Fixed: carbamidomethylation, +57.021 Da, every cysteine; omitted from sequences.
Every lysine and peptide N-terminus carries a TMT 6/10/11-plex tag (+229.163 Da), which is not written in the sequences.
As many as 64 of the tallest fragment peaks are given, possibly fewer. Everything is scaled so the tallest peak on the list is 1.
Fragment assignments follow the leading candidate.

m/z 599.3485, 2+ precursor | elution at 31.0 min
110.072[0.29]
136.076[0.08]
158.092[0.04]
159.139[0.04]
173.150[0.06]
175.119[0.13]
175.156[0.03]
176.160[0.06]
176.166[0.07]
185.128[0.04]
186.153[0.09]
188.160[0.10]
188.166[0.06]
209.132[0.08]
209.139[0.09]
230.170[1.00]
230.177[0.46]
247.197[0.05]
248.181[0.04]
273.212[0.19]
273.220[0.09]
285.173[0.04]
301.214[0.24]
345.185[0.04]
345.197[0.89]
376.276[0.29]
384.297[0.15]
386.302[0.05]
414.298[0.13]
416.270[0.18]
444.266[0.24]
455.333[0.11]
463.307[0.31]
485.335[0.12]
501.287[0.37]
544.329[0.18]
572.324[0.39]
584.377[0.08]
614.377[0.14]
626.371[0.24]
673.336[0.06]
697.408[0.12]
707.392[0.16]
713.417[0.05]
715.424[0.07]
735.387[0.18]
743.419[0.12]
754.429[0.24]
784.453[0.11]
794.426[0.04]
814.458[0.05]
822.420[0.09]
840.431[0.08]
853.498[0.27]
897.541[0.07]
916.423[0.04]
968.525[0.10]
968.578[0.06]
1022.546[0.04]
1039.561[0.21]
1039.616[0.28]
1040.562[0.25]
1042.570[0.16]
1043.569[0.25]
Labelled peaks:
mz,ion
376.276,y1+
463.307,y2+
626.371,y3+
697.408,y4+
754.429,y5+
853.498,y6+
345.197,b1+
444.266,b2+
501.287,b3+
572.324,b4+
735.387,b5+
822.420,b6+
416.270,a2+
544.329,a4+
707.392,a5+
794.426,a6+
136.076,immonium Y
230.170,cleaved tag
Ranked matches:
1) DVGAYSK (confident, 99%)
Molecular formula: C48[13C]8H90N10[15N]2O16
Theoretical neutral mass: 1196.6807 Da
Mass error: +1.5 ppm
Share of listed intensity explained: 51%
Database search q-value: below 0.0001
Precursor neutral mass: 1196.682 Da

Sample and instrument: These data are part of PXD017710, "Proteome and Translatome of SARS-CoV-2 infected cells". The material is from Homo sapiens. Recorded for this sample: run type: fraction series; material: cells; fraction: 3. The digestion used trypsin. Data were collected with HCD fragmentation on Q Exactive HF.